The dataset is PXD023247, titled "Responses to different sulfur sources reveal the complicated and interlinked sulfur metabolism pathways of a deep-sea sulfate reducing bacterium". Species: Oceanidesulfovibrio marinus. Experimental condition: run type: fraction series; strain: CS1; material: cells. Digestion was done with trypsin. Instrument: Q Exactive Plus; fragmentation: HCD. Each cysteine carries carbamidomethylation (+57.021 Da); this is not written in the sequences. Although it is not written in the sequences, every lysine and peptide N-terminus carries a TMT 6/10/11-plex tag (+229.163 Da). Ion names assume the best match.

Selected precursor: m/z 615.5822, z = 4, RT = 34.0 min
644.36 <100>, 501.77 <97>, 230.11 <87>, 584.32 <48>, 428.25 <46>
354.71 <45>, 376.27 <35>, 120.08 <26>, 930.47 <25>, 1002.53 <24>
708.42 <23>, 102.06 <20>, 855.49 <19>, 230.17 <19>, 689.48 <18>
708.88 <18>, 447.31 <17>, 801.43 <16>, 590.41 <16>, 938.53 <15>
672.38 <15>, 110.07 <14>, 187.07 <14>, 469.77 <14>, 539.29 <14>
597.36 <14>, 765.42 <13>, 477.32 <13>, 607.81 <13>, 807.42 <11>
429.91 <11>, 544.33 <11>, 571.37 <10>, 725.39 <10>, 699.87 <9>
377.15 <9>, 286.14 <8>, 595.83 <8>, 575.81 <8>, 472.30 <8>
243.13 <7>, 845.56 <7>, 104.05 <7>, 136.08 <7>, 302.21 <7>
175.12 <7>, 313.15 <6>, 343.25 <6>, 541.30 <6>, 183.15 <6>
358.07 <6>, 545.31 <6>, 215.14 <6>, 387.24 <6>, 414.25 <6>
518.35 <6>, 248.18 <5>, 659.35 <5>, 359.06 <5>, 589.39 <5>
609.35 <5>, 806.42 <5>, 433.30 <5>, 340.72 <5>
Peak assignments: 175.12 = y1 +R, 302.21 = y3(2+) +AK, 539.29 = y7(2+), 595.83 = y8(2+) +L, 644.36 = y9(2+) +P, 429.91 = y9(3+), 708.88 = y10(2+) +E, 765.42 = y11(2+) +L, 343.25 = b1 +I, 544.33 = b3 +NS, 672.38 = b5 +AG, 801.43 = b6 +E, 930.47 = b7 +E, 699.87 = y10-H2O(2+), 597.36 = b4-H2O, 102.06 = immonium E, 230.17 = whole tag
Sequence: INSAGEELEPLTEEDAKR
Confidence: 0.99
PTMs: only the fixed ones
Mass error: +1.6 ppm
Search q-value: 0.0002
Stretches of unproven order: N2-S3, A4-G5, T12-D15, A16-K17